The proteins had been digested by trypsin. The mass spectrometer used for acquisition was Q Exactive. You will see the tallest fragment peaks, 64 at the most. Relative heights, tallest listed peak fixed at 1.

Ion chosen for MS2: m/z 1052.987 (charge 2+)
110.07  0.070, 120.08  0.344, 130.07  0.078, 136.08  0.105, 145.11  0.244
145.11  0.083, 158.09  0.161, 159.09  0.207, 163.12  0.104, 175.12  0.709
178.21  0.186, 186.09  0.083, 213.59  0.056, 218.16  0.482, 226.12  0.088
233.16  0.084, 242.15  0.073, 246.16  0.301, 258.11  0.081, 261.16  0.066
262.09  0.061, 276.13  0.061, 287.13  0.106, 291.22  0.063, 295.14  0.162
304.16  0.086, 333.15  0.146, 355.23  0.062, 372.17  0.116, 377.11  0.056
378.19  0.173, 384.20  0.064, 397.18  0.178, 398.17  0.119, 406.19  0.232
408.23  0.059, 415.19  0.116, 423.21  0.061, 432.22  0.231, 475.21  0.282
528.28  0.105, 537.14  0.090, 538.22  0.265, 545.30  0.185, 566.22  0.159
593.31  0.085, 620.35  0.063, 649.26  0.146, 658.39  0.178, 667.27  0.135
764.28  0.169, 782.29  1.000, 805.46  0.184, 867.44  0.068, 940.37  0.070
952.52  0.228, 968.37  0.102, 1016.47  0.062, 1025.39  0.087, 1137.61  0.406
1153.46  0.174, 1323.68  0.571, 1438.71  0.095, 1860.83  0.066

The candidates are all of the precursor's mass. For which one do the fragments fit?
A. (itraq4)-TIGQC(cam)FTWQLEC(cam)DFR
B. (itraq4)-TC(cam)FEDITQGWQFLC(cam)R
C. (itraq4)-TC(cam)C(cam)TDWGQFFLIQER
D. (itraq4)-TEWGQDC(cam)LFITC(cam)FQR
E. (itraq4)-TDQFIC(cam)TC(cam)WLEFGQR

C = (itraq4)-TC(cam)C(cam)TDWGQFFLIQER. Matches among the b and y ions: 2 for A, 3 for B, 18 for C, 2 for D and 2 for E.

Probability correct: 0.99
Fragment matches:
| m/z | ion |
|---|---|
| 120.08 | immonium F |
| 145.11 | cleaved tag |
| 158.09 | y(1)-17 |
| 159.09 | immonium W |
| 175.12 | y(1) |
| 186.09 | int. GQ |
| 218.16 | a(1) |
| 233.16 | int. FL-28 |
| 242.15 | int. IQ |
| 246.16 | b(1) |
| 258.11 | int. QE |
| 261.16 | int. FL |
| 262.09 | int. C(cam)T |
| 276.13 | int. QF |
| 287.13 | y(2)-17 |
| 295.14 | int. FF |
| 304.16 | y(2) |
| 333.15 | int. GQF |
| 355.23 | int. LIQ |
| 372.17 | int. WGQ |
| 377.11 | int. C(cam)TD |
| 378.19 | a(2) |
| 406.19 | b(2) |
| 408.23 | int. FFL |
| 415.19 | y(3)-17 |
| 423.21 | int. QFF |
| 432.22 | y(3) |
| 528.28 | y(4)-17 |
| 537.14 | int. C(cam)C(cam)TD |
| 538.22 | a(3) |
| 545.30 | y(4) |
| 566.22 | b(3) |
| 649.26 | b(4)-18 |
| 658.39 | y(5) |
| 667.27 | b(4) |
| 764.28 | b(5)-18 |
| 782.29 | b(5) |
| 805.46 | y(6) |
| 940.37 | a(6) |
| 952.52 | y(7) |
| 968.37 | b(6) |
| 1025.39 | b(7) |
| 1137.61 | y(9) |
| 1153.46 | b(8) |
| 1323.68 | y(10) |
| 1438.71 | y(11) |